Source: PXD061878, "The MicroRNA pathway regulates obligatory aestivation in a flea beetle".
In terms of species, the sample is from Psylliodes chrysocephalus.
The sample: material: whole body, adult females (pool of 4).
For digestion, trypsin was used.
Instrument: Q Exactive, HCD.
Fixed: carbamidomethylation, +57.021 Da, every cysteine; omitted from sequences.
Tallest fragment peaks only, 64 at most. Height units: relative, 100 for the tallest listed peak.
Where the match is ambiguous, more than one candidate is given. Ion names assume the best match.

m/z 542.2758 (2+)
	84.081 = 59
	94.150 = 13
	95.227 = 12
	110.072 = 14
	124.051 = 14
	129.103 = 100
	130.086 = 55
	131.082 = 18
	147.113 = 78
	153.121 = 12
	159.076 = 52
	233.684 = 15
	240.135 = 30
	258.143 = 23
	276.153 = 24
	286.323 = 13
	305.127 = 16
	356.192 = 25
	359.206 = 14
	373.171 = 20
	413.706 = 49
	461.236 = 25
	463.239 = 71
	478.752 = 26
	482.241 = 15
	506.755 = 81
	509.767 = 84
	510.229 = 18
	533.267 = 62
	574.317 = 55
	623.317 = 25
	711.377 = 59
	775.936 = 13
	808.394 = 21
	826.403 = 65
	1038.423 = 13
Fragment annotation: 147.11 y(1) +K, 276.15 y(2) +E, 461.24 y(4) +AN, 574.32 y(5) +L, 711.38 y(6) +H, 356.19 y(6) 2+, 826.40 y(7) +D, 413.71 y(7) 2+, 463.24 y(8) 2+ +V, 506.76 y(9) 2+ +S, 159.08 b(2) +AS, 258.14 b(3) +V, 373.17 b(4) +D, 510.23 b(5) +H, 623.32 b(6) +L, 808.39 b(8) +AN, 129.10 y(1)-H2O, 130.09 y(1)-NH3, 240.14 b(3)-H2O, 131.08 a(2), 533.27 precursor-H2O 2+, 84.08 immonium K-NH3, 110.07 immonium H
Sequences that fit:
1. ASVDHLANEK - almost certain
Modified residues: none | Calculated monoisotopic mass: 1082.5356 Da | Precursor error: +1.3 ppm | Intensity explained: 80% | Bonds covered: 8 of 9 | Taxon: Psylliodes chrysocephalus | Neutral mass: 1082.537 Da | Residues the ladder does not order: A7-N8